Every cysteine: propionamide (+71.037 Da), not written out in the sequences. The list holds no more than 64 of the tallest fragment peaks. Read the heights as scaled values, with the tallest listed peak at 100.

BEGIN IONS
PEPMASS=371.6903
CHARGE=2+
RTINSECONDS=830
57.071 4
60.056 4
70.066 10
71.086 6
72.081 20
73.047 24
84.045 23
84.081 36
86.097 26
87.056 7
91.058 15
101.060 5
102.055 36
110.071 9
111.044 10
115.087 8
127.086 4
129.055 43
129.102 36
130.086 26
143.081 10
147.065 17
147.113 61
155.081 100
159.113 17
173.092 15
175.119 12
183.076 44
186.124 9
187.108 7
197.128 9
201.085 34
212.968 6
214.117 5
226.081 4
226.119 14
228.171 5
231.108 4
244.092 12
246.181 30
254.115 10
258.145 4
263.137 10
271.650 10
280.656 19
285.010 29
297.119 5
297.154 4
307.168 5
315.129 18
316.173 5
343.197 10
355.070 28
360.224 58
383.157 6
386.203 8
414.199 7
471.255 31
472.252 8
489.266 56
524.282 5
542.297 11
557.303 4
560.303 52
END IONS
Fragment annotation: V immonium 72.081 | a1 84.045 | K-NH3 immonium 84.081 | N immonium 87.056 | E immonium 102.055 | int AA-CO 115.087 | y1-H2O 129.102 | y1-NH3 130.086 | int AA 143.081 | y1 147.113 | a2 155.081 | int AE-CO 173.092 | b2 183.076 | int NV-CO 186.124 | int AE 201.085 | int NV 214.117 | int EN-H2O 226.081 | a3 226.119 | y2-H2O 228.171 | int EN 244.092 | y2 246.181 | b3 254.115 | y5-H2O++ 271.650 | y5++ 280.656 | int AEN-H2O 297.119 | y6-H2O++ 307.168 | int AEN 315.129 | y6++ 316.173 | y3-NH3 343.197 | y3 360.224 | b4 383.157 | int AENV 414.199 | y4-H2O 471.255 | y4 489.266 | y5-H2O 542.297 | y5 560.303
Ranking:
1. [Gln->pyro-Glu]-QAAENVK, probability 99%
Modified residues: cyclisation to pyroglutamate on the N-terminus | Calculated monoisotopic mass: 741.3657 Da | Intensity explained: 71% | Bond coverage: 6 of 6 | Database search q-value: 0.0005 | Neutral mass: 741.366 Da

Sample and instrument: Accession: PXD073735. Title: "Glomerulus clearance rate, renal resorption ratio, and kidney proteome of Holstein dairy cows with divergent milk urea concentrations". The biological material was derived from Bos taurus. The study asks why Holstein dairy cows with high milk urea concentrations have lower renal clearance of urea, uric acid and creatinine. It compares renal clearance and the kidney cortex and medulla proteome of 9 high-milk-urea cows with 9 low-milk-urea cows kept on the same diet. The sample: strain: German Holstein; material: kidney cortex and medulla; medium: total mixed ration, 15% crude protein. The protein sample was treated with trypsin for digestion. Instrument used: Q Exactive HF.